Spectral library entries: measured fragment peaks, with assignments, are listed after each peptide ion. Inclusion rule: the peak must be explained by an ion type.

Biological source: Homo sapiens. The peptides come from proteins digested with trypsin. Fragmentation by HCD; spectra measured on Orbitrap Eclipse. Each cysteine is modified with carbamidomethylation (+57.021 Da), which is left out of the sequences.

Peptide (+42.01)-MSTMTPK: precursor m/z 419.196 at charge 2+
(129.102, 25) = y1-H2O
(130.086, 10) = y1-NH3
(146.063, 100) = a1
(147.113, 22) = y1
(226.155, 12) = y2-H2O
(233.095, 11) = a2
(243.080, 7) = b2-H2O
(244.166, 58) = y2
(345.214, 12) = y3
(577.301, 20) = y5
(664.332, 31) = y6
Est. probability: 0.90